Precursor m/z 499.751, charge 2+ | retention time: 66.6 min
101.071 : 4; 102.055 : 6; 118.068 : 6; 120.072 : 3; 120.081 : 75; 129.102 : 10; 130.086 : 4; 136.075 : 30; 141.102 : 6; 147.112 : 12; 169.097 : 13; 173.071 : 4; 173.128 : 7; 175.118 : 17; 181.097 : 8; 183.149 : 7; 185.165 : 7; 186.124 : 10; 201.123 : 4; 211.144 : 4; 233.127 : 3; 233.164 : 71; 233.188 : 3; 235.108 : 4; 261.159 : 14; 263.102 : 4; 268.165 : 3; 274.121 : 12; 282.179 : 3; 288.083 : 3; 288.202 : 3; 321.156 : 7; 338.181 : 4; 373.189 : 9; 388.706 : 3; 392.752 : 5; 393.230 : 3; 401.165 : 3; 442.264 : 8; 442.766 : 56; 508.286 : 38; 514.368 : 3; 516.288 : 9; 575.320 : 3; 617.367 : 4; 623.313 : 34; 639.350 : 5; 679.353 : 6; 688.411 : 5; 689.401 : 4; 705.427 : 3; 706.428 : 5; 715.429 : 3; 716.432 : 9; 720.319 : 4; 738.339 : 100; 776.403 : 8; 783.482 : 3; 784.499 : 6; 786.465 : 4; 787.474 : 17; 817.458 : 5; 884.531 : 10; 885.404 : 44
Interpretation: LFDDGLYR
Assignment confidence: 99%
Mods: none | Molecular formula: C46H67N11O14 | Observed mass: 997.487 Da | Order taken from the database: G5-L6
Peak assignments:
- 175.118: y1
- 338.181: y2
- 508.286: y4
- 623.313: y5
- 738.339: y6
- 885.404: y7
- 261.159: b2
- 321.156: y2-NH3
- 233.164: a2
- 235.108: FD-CO internal
- 263.102: FD internal
- 288.083: DDG internal
- 401.165: DDGL internal
- 120.081: imm F
- 136.075: imm Y

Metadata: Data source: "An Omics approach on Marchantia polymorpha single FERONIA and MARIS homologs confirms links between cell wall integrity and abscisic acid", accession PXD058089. The material is from Marchantia polymorpha. Sample conditions: run type: fraction series; material: thallus with rhizoids; pooled conditions: Tak-1, Tak-2, Mpfer-1, Mpmri-1; extract: strong cation exchange fractionation; fraction: SCX fraction 7. Proteins were proteolysed with trypsin. How were the spectra acquired? On Q Exactive Plus, using HCD.